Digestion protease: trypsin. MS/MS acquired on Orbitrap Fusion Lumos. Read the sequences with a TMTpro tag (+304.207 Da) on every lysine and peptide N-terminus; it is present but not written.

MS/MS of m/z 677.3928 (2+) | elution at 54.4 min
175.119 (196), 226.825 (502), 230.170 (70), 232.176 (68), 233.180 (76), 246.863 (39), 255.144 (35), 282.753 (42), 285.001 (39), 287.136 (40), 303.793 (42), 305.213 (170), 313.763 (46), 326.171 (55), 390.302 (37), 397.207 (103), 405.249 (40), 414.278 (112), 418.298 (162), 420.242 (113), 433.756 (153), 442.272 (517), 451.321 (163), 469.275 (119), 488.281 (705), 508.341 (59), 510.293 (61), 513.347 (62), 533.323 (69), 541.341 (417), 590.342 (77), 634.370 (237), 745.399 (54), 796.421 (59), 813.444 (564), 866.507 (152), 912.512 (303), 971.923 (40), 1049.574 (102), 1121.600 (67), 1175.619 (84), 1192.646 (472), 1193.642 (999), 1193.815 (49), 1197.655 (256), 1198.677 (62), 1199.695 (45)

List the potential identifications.
1. HVPLDALER: probable, 95%

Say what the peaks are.
488.281 -> y4 | 813.444 -> y7 | 442.272 -> b1 | 541.341 -> b2 | 912.512 -> y8 | 175.119 -> y1 | 305.213 -> cleaved tag | 433.756 -> b5(2+) | 866.507 -> b5 | 469.275 -> b6(2+) | 414.278 -> a1 | 397.207 -> int(PLDA) | 590.342 -> b8(2+) | 513.347 -> a2 | 510.293 -> int(PLDAL) | 796.421 -> y7-17 | 326.171 -> int(PLD) | 287.136 -> y2-17

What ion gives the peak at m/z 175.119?
Ion: y1. m/z: 175.119. Corresponds to the last residue (R), charge 1+.

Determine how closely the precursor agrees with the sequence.
The calculated m/z equals 677.3941; accordingly, the error equals -2.0 ppm.